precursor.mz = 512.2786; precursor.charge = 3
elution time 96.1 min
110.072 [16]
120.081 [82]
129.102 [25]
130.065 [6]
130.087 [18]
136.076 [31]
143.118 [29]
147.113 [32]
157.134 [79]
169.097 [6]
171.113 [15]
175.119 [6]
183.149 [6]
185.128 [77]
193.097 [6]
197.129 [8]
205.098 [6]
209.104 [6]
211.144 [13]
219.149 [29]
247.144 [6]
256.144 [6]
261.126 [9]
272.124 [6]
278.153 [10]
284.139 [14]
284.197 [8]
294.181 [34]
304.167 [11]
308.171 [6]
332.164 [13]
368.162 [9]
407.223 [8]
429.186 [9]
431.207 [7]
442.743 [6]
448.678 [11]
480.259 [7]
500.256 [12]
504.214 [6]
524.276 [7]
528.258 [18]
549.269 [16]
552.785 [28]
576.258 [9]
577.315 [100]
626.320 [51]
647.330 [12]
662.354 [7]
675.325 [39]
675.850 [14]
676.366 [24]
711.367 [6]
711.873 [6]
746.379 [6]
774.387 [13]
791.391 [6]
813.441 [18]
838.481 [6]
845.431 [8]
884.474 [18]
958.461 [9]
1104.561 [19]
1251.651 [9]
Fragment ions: y1 147.11; y2 294.18; y3 480.26; y4 577.32; y6 813.44; y6^2 407.22; y7 884.47; y7^2 442.74; y8^2 524.28; y9 1104.56; y9^2 552.79; y10^2 626.32; y11^2 675.85; y12^2 711.37; b2 185.13; b3 284.20; y1-H2O 129.10; y1-NH3 130.09; a2 157.13; internal AV-CO 143.12; internal AV 171.11; internal VP 197.13; internal FG 205.10; internal AH 209.10; internal VF-CO 219.15; internal VF 247.14; internal PW-CO 256.14; internal PW 284.14; internal VFG 304.17; internal AHV 308.17; internal FGY 368.16; internal GYAH 429.19; internal PWF 431.21; immonium H 110.07; immonium F 120.08; immonium Y 136.08; y12^2+i 711.87
Best match: LAVFGYAHVPWFK - 99%
Calculated mass: 1533.8133 Da | Precursor mass error: +0.5 ppm | Bonds covered: 11 of 12 | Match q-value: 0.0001

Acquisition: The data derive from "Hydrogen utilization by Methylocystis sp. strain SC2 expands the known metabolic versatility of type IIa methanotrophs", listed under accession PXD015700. The origin of the sample is Methylocystis hydrogenophila. Enzymatic digestion was performed using trypsin. Which instrument? Q Exactive.